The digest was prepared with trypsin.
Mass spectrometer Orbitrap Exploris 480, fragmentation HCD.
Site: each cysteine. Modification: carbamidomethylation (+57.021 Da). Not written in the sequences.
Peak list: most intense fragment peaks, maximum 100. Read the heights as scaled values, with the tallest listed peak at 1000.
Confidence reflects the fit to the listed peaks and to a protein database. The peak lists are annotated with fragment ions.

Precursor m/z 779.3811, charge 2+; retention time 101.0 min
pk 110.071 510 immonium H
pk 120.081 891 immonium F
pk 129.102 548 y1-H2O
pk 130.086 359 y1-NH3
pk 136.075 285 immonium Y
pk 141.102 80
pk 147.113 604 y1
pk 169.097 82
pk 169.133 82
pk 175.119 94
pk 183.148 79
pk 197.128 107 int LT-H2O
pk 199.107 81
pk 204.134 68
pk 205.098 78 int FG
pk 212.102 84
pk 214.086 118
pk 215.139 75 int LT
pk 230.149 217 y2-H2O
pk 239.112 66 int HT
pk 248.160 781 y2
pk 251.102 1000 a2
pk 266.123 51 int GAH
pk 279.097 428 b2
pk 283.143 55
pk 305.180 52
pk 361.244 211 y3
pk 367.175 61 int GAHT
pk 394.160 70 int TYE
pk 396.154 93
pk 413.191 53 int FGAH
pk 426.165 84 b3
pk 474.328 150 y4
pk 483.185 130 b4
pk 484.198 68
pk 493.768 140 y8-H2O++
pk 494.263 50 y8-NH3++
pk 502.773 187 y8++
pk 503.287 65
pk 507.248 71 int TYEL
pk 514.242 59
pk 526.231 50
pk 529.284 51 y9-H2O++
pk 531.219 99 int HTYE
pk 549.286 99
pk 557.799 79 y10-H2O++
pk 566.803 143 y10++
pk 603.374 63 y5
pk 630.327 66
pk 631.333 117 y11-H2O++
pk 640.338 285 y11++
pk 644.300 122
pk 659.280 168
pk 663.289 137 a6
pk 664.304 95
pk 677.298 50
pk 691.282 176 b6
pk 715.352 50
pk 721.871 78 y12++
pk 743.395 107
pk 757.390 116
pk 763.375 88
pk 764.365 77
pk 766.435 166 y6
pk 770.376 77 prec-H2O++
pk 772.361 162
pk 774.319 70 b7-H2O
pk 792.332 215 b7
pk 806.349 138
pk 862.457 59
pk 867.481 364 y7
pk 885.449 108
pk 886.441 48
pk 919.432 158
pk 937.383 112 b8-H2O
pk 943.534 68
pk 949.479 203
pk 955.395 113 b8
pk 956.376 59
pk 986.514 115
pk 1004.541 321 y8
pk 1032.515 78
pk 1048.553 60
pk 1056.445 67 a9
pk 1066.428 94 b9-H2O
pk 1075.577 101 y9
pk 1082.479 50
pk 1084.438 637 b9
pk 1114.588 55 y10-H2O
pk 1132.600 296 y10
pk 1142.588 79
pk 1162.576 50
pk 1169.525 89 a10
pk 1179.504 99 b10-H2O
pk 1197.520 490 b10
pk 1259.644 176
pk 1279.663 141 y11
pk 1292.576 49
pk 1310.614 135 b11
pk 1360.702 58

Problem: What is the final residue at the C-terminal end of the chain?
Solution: K = lysine.

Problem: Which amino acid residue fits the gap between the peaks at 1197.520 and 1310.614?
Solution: The residue mass of leucine or isoleucine (L/I) is 113.084, which matches the gap of 113.094.

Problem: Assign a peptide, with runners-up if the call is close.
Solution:
1) DYFGAHTYELLTK, probability 0.99

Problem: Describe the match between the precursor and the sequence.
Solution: m/z (calc) = 779.3828; error = -2.2 ppm.

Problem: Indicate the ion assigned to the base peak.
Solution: At m/z 251.102 the ion is a2, which denotes the first 2 residues (DY), charge 1+, minus CO.